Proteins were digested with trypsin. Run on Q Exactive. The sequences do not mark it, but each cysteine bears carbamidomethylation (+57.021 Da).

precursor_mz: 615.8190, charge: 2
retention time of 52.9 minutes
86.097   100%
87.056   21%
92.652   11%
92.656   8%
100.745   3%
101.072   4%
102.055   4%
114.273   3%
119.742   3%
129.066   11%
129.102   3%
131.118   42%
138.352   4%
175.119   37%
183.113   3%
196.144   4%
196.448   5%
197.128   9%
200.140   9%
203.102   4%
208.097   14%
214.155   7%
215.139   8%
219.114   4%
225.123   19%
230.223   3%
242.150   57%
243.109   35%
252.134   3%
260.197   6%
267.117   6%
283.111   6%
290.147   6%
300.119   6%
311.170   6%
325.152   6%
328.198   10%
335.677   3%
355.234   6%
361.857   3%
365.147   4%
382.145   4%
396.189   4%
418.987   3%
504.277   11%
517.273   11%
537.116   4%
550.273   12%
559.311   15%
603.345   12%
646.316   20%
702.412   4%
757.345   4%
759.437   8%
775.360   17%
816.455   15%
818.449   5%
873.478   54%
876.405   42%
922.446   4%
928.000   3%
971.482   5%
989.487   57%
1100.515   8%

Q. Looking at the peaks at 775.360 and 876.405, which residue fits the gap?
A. Taking the difference yields 101.045, in agreement with threonine (T), residue mass 101.048.

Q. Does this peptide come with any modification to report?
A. None to report.

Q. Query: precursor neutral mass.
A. First m/z − 1.00728, then × 2: 1229.623 Da.

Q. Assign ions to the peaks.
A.
86.097  Imm-L/I
87.056  Imm-N
101.072  Imm-Q
102.055  Imm-E
175.119  y1
197.128  internal LT-H2O
214.155  a2
215.139  internal LT
225.123  b2-NH3
242.150  b2
290.147  y2
355.234  b3
517.273  y4
550.273  y9-H2O^2
646.316  y5
757.345  y6-H2O
775.360  y6
876.405  y7
971.482  y8-H2O
989.487  y8
1100.515  y9-NH3

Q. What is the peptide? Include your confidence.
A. LQLTEENLDR
Probability correct: 99%

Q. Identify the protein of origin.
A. Tropomyosin alpha-3 chain-like (LOC115581997, A0A671UX99), residues 57 to 66.

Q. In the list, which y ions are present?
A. y1, y2, y4, y5, y6, y7 and y8.

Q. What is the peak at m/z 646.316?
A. m/z 646.316 is assigned as y5, that is, the last 5 residues (ENLDR), charge 1+.

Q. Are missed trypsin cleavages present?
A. No site was missed.